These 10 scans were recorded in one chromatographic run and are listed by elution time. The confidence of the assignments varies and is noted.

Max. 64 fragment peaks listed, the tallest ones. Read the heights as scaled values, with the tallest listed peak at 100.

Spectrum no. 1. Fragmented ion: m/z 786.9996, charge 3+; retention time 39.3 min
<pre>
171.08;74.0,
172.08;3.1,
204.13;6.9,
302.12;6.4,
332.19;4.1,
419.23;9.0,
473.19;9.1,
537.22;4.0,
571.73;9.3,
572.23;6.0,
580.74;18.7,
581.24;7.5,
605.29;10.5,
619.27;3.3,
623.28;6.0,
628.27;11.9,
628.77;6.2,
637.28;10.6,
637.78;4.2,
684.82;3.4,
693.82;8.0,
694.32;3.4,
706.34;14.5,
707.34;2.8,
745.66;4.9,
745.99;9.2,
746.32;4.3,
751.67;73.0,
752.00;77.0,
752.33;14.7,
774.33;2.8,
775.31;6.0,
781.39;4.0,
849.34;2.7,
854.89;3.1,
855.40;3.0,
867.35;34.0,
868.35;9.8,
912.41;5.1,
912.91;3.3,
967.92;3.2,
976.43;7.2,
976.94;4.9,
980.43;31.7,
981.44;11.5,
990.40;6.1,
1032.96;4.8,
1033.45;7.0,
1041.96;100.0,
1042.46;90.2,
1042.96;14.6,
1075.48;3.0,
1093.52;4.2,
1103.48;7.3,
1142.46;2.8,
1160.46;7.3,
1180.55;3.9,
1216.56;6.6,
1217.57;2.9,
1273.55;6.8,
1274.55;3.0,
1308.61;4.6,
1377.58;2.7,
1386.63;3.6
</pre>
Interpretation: unidentified

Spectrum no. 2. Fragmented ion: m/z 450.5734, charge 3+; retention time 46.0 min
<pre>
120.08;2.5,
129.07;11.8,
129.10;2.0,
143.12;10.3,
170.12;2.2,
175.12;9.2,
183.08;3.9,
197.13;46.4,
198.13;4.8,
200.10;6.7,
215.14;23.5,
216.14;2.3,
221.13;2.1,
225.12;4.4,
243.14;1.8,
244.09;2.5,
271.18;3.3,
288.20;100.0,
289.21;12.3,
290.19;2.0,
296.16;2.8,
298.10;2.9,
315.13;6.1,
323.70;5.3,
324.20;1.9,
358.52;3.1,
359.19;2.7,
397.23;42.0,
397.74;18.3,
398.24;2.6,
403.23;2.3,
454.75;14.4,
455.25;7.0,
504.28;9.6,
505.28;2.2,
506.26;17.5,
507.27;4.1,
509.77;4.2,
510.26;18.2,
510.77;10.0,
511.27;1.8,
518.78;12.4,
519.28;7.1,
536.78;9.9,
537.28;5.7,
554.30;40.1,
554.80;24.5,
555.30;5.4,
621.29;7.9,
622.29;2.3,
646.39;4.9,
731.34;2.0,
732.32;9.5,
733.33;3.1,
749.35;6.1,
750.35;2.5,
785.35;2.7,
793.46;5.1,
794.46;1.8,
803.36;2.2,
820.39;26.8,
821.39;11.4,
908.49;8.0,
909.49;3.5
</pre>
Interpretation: none found

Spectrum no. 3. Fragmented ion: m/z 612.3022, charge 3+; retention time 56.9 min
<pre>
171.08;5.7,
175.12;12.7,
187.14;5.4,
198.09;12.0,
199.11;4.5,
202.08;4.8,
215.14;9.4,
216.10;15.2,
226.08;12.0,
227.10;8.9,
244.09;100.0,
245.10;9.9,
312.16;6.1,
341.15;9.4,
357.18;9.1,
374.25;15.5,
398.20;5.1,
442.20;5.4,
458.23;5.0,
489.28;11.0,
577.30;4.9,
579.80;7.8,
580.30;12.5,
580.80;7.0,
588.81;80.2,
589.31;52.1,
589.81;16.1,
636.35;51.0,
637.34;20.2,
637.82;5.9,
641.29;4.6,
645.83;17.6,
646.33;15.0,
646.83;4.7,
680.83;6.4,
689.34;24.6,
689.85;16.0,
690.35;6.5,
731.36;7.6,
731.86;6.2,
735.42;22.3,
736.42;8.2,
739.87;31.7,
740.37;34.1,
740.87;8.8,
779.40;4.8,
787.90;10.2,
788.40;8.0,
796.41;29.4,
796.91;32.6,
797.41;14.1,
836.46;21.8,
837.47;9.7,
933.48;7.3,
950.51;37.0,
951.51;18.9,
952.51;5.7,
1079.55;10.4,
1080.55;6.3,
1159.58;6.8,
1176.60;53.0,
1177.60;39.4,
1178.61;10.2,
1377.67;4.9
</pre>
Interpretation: QSQEFEDSPLSLVMPK, 65%
Peak labels: 198.09: b2-H2O, 216.10: b2, 226.08: y2-H2O, 244.09: y2, 357.18: y3-H2O, 796.41: b14^2+, 933.48: b8-H2O

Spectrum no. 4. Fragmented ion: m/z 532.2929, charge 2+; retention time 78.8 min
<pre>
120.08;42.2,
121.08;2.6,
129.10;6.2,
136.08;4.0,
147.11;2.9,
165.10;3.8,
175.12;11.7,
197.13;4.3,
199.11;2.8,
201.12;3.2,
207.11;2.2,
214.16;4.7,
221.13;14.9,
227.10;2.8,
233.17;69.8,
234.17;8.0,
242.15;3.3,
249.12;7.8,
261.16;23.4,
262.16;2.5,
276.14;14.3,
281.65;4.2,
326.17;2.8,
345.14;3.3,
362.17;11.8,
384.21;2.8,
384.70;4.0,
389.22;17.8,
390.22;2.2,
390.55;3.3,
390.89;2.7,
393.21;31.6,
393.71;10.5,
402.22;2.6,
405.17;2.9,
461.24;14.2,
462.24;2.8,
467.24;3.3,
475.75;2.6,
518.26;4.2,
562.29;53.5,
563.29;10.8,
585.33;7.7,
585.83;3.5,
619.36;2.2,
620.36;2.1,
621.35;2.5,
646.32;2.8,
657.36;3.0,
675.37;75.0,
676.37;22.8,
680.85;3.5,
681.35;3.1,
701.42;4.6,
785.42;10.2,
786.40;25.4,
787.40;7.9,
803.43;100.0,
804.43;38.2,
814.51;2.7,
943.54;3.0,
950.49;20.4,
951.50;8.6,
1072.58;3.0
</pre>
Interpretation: MEAGISSKLK, 90%
Molecular formula: C45H82N12O15S | Error: -2.9 ppm | Matched intensity: 53% | Organism: Mus musculus
Peak labels: 129.10: y1-H2O, 147.11: y1, 233.17: a2, 242.15: y2-H2O, 261.16: b2, 389.22: b4, 390.22: b4 13C, 562.29: y5, 563.29: y5 13C, 675.37: y6, 676.37: b7, 786.40: b8-H2O, 803.43: y8

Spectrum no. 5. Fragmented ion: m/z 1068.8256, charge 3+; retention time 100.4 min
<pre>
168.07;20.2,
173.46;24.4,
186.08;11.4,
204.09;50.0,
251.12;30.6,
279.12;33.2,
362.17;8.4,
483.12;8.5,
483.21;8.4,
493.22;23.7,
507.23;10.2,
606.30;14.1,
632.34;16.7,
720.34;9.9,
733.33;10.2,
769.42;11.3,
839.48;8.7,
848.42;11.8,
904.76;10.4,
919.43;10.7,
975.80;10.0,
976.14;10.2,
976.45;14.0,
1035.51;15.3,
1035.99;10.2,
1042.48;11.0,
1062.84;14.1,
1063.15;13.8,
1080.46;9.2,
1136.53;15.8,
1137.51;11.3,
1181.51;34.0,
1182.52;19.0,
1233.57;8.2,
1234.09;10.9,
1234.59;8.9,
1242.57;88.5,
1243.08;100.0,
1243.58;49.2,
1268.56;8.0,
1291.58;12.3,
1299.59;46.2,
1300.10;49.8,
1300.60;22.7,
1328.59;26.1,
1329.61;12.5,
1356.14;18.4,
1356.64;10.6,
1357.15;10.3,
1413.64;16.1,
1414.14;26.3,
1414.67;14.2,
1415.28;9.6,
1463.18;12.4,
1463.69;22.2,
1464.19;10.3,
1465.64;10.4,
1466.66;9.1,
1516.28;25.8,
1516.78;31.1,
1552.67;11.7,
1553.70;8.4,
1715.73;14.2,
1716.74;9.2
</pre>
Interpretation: unknown

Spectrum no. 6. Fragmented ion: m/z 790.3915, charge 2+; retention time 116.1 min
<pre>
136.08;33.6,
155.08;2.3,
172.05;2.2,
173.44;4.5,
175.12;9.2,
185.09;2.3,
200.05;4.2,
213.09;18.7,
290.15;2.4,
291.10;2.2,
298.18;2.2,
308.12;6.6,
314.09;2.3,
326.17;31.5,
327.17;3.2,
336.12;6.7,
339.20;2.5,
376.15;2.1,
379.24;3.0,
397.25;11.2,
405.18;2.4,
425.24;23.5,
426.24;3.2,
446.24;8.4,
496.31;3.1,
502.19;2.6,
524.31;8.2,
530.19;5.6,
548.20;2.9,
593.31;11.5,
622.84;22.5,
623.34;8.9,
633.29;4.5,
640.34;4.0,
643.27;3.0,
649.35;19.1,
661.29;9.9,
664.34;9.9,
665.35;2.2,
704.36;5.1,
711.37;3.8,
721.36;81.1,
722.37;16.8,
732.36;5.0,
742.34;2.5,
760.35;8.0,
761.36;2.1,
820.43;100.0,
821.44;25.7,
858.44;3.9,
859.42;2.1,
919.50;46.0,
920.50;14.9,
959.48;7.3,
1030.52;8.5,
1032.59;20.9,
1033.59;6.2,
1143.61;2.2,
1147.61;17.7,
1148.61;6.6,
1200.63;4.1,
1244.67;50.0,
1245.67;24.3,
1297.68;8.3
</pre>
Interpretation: TAYGMKDMERHLK, 55%
Peak labels: 136.08: Y immonium, 155.08: b2-H2O, 308.12: a3, 336.12: b3, 379.24: y3-H2O, 397.25: y3, 496.31: a5, 524.31: b5, 622.84: y10^2+, 664.34: y5-H2O, 704.36: y11^2+, 1244.67: y10, 1245.67: y10 13C

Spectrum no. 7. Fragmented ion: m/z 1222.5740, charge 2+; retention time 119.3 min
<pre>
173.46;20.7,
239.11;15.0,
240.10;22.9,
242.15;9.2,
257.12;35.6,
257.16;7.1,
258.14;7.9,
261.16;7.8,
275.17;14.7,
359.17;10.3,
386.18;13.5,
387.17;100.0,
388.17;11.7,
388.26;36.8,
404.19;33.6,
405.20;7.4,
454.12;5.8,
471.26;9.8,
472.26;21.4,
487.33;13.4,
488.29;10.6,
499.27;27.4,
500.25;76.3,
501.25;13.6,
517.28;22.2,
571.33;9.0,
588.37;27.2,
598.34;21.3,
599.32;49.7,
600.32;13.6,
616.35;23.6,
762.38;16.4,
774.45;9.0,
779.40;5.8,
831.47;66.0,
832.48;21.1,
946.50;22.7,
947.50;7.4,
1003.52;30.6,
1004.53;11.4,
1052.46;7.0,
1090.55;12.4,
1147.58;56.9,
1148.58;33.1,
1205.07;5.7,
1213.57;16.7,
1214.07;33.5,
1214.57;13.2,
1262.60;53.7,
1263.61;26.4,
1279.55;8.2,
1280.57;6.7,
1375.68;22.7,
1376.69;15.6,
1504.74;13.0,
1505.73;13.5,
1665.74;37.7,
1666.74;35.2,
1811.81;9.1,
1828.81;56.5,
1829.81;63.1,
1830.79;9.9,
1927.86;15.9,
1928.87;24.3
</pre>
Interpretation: C[+58.0055]NKVLFMSSEENQDFPTVGLK, 45%
Peak labels: 242.15: y2-H2O, 386.18: b3-H2O, 387.17: b3-NH3, 388.17: b3-NH3 13C, 404.19: b3, 405.20: b3 13C, 499.27: y5-H2O, 500.25: y5-NH3, 501.25: y5-NH3 13C, 517.28: y5, 588.37: a5, 598.34: b5-H2O, 599.32: b5-NH3 or b10^2+, 616.35: b5, 1213.57: parent-H2O^2+, 1665.74: b14-H2O, 1666.74: b14-H2O 13C, 1811.81: y16-NH3, 1828.81: y16, 1829.81: y16 13C, 1927.86: b16

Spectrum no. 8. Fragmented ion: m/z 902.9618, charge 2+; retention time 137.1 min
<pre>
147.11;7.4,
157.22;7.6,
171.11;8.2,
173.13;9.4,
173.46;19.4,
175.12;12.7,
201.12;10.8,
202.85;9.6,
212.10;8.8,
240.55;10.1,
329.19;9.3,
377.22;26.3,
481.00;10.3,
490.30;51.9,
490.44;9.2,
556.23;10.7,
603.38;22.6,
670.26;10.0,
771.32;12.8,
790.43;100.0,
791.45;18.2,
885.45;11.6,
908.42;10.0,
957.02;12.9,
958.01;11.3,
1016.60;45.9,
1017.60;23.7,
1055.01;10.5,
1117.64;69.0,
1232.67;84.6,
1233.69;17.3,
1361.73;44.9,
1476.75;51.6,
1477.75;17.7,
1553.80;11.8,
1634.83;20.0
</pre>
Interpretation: IKSENTDQSGRVLSDR, 90%
Molecular formula: C72H125N25O29 | Error: +0.9 ppm | Matched intensity: 28% | Organism: Mus musculus
Peak labels: 157.22: y1-H2O, 175.12: y1, 329.19: b3, 377.22: y3, 490.30: y4, 771.32: b7-NH3, 1017.60: y9, 1233.69: y11, 1476.75: y13, 1477.75: y13 13C

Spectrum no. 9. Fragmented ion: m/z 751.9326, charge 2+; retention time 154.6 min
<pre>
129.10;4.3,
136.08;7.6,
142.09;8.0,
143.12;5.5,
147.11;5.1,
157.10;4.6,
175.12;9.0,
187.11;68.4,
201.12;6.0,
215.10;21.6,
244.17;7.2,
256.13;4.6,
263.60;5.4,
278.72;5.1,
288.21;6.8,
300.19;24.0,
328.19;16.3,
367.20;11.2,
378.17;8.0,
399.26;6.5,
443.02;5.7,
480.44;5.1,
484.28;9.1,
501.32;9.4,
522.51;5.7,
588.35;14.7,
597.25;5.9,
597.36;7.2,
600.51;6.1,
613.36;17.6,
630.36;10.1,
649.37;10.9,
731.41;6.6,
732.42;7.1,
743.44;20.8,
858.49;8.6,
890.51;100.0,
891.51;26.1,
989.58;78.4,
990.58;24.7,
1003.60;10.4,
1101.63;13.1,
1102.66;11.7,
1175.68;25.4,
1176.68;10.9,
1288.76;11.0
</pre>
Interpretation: LTSVVLTVSIWER, 70% / LTLKEVFENGKPK, 10%
The evidence is split between these peptides.
Peak labels (top candidate): 157.10: y1-H2O, 175.12: y1, 187.11: a2, 215.10: b2, 613.36: b6, 890.51: y7, 891.51: y7 13C, 1003.60: y8, 1102.66: y9, 1288.76: y11

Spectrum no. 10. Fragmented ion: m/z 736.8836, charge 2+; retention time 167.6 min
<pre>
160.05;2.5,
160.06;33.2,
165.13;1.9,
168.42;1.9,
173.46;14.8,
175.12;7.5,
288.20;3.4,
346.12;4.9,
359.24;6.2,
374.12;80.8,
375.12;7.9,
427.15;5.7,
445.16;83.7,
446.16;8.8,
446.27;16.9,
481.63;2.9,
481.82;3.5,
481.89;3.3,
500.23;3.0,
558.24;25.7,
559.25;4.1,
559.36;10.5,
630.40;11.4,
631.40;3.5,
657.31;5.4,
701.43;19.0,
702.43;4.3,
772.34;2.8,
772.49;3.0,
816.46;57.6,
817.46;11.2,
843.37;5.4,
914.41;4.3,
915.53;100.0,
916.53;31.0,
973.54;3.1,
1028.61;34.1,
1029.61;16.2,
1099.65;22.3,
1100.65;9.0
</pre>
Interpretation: AKGNEQSFHVSLR, 30% / EAMLIPC[Carboxymethyl]KPVSAR, 10%
The evidence is split between these peptides.
Peak labels (top candidate): 175.12: y1, 288.20: y2, 500.23: b5, 701.43: y12^2+, 973.54: y8

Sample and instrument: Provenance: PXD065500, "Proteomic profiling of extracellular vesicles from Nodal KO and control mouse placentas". The sample material stems from Mus musculus. Extracellular vesicles were isolated from embryonic day 10.5 placentas of control mice and mice with a uterine-specific Nodal knockout. Proteomes of the vesicles were compared to see whether they reflect impaired placentation and midgestational pregnancy complications. EVs from digested placenta isolated by size exclusion chromatography; proteins stacked in SDS-PAGE gel band, reduced, alkylated, trypsin digested; nanoLC EASY-Spray C18, 3 h gradient, Orbitrap Fusion, HCD. Recorded for this sample: material: placental extracellular vesicles; time: embryonic day 10.5; extract: size exclusion chromatography EVs, gel band. The peptides result from digestion with trypsin. The instrument was Orbitrap Fusion. MS2 resolution: low (0.5 m/z tolerance).